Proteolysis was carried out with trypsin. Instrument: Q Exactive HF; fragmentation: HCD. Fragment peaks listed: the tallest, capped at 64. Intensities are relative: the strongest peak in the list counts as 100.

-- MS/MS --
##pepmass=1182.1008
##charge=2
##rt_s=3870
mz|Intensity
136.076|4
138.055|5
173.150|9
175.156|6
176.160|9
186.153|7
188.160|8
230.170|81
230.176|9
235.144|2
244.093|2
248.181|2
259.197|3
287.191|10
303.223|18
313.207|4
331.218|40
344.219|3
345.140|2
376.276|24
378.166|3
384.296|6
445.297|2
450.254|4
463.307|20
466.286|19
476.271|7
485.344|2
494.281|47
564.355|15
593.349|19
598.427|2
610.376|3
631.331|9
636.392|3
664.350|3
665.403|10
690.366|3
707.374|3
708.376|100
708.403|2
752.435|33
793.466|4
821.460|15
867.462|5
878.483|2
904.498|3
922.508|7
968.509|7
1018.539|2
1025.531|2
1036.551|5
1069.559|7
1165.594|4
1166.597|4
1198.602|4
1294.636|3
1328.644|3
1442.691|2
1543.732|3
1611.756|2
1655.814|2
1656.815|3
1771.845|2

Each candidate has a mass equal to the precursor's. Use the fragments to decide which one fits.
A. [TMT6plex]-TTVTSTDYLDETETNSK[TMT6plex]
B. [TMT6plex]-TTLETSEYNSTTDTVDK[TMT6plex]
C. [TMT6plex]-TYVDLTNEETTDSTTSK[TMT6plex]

Option C.

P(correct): 0.99
Marked peaks: 136.08 is imm. Y | 230.17 is tag ion | 244.09 is int NE | 303.22 is a1 | 331.22 is b1 | 345.14 is int TNE | 376.28 is y1 | 378.17 is int YVD | 445.30 is y2-H2O | 463.31 is y2 | 466.29 is a2 | 476.27 is b2-H2O | 494.28 is b2 | 564.36 is y3 | 593.35 is b3 | 665.40 is y4 | 690.37 is b4-H2O | 708.38 is b4 | 752.44 is y5 | 793.47 is a5 | 821.46 is b5 | 867.46 is y6 | 904.50 is b6-H2O | 922.51 is b6 | 968.51 is y7 | 1018.54 is b7-H2O | 1036.55 is b7 | 1069.56 is y8 | 1165.59 is b8 | 1166.60 is b8 isotope | 1198.60 is y9 | 1294.64 is b9 | 1611.76 is b12 | 1655.81 is y13 | 1656.82 is y13 isotope